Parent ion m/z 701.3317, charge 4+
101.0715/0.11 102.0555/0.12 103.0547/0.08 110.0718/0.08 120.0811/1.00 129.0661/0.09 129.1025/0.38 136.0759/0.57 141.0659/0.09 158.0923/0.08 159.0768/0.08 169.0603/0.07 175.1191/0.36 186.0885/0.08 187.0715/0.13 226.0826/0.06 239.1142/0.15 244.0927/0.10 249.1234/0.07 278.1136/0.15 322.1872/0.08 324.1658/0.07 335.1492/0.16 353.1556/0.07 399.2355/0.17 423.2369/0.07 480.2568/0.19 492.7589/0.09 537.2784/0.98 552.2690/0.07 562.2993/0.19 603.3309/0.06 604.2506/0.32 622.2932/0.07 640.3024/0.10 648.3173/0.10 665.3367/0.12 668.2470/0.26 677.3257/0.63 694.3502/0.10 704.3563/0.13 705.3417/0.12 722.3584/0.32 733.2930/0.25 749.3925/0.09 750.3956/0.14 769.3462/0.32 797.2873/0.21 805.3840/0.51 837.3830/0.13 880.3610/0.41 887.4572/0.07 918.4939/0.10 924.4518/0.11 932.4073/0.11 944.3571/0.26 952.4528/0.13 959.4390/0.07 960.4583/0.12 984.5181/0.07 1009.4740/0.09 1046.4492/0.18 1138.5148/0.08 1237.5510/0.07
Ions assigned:
m/z 101.0715: Imm-Q
m/z 102.0555: Imm-E
m/z 120.0811: Imm-F
m/z 129.0661: internal GA
m/z 136.0759: Imm-Y
m/z 141.0659: internal GT-18
m/z 158.0923: y1-17
m/z 159.0768: internal GT
m/z 169.0603: internal GE-18
m/z 175.1191: y1
m/z 186.0885: internal GQ
m/z 187.0715: internal GE
m/z 244.0927: internal DQ
m/z 249.1234: internal TF
m/z 322.1872: y2
m/z 324.1658: y6-18^2
m/z 399.2355: b3
m/z 423.2369: y3
m/z 480.2568: y4
m/z 537.2784: y5
m/z 562.2993: b4
m/z 622.2932: b18^3
m/z 665.3367: y6
m/z 677.3257: b5
m/z 722.3584: y7
m/z 805.3840: b6
m/z 837.3830: y8
m/z 924.4518: a7
m/z 952.4528: b7
m/z 1009.4740: b8
m/z 1138.5148: b9
m/z 1237.5510: y14
Proposed sequence: REIYDQFGEEGLKGGAGGTDGQGGTFR (prob. 0.99)
PTMs: none; Calculated monoisotopic mass: 2801.3005 Da; Intensity explained: 59%; Cleavages seen: 17 of 26; Protein: DnaJ homolog subfamily B member 4 (DNAJB4, Q9UDY4); Position in protein: 61-87; Organism: Homo sapiens; Order not shown by the fragments: R1-I3, E10-K13, G14-G18

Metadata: Sampled organism(s): Homo sapiens. Proteolysis: trypsin. The fragmentation method was HCD.